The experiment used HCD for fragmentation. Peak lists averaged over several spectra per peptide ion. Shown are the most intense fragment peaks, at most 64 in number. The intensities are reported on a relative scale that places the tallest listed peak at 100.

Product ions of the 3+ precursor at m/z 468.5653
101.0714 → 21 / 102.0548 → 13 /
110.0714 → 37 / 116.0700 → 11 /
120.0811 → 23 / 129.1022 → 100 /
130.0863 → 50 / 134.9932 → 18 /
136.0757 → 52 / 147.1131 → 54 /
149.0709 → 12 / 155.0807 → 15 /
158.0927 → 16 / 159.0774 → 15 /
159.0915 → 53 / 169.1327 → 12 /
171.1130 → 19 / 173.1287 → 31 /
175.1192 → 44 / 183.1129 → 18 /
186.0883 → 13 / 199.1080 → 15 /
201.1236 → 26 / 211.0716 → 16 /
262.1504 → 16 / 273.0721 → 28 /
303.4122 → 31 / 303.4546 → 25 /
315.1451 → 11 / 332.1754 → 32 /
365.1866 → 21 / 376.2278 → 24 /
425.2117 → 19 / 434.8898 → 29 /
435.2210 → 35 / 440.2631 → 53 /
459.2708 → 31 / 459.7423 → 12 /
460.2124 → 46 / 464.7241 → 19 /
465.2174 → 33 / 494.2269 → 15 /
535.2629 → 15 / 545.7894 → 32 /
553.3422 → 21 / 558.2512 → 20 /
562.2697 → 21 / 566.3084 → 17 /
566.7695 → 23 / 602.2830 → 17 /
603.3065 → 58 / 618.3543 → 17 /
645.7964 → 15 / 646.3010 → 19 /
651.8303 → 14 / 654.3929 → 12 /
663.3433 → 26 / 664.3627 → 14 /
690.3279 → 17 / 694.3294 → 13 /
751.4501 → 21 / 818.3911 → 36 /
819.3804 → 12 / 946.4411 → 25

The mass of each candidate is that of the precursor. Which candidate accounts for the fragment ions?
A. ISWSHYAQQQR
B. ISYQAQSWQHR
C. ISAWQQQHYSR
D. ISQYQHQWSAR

Choice C (ISAWQQQHYSR). Looking at matched b and y ions, we get 4 for A, 4 for B, 11 for C and 4 for D.

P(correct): 0.99
Marked peaks: 101.07 -> Imm-Q; 110.07 -> Imm-H; 136.08 -> Imm-Y; 158.09 -> y1-17; 159.09 -> Imm-W; 173.13 -> a2; 175.12 -> y1; 183.11 -> b2-18; 201.12 -> b2; 262.15 -> y2; 425.21 -> y3; 464.72 -> y7-18^2+; 465.22 -> y7-17^2+; 558.25 -> y8-17^2+; 562.27 -> y4; 566.77 -> y8^2+; 602.28 -> y9^2+; 645.80 -> y10^2+; 646.30 -> y10^2+ iso1; 690.33 -> y5; 818.39 -> y6; 819.38 -> y6 iso1; 946.44 -> y7